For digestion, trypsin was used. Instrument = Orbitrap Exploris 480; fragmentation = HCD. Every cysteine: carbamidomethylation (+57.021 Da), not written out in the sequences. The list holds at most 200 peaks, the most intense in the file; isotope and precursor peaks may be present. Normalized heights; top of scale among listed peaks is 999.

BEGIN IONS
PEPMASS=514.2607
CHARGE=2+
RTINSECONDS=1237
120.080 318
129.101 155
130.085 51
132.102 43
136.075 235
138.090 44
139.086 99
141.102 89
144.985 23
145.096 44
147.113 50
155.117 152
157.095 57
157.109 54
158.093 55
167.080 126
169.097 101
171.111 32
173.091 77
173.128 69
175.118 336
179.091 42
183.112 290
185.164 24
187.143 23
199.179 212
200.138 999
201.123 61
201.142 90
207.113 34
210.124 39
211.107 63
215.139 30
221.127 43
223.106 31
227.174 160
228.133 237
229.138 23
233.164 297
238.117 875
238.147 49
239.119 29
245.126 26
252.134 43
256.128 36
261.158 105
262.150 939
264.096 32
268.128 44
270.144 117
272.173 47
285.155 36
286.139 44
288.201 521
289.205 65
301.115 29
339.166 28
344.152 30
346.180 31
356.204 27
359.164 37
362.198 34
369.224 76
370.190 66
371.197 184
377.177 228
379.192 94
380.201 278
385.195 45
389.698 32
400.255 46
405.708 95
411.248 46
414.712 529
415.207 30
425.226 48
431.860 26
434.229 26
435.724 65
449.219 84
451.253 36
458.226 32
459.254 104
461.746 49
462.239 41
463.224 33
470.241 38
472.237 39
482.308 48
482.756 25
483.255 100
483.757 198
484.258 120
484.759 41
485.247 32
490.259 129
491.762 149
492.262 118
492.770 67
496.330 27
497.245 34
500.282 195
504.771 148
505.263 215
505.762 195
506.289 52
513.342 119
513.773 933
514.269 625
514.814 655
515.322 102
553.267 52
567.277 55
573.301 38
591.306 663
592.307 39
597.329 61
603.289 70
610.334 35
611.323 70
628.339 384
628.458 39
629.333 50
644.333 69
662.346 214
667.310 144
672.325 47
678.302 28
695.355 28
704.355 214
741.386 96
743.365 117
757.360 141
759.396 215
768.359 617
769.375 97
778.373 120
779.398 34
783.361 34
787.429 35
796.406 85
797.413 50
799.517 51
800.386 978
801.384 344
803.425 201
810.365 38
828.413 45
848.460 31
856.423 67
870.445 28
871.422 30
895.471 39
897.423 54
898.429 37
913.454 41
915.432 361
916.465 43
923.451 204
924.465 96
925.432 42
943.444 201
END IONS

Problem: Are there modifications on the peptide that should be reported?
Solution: No, nothing to report.

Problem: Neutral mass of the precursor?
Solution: The neutral mass is 1026.507 Da, from (m/z − 1.00728) × 2.

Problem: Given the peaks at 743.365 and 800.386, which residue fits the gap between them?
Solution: Difference 57.021, in line with glycine (G) (residue mass 57.021).

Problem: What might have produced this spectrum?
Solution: NLGDQPDIR
Estimated confidence: high

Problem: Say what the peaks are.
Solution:
y1 +R 175.12
y2 +I 288.20
y4 +PD 500.28
y5 +Q 628.34
y6 +D 743.37
y7 +G 800.39
b2 +NL 228.13
b3 +G 285.16
y1-H2O 157.11
y1-NH3 158.09
y4-NH3 483.26
y5-H2O 610.33
y7-NH3 783.36
b2-H2O 210.12
b2-NH3 211.11
b3-NH3 268.13
a2 200.14
int. LGD 286.14
int. GDQ 301.12
a2 isotope 201.14
b2 isotope 229.14
y2 isotope 289.21
y7 isotope 801.38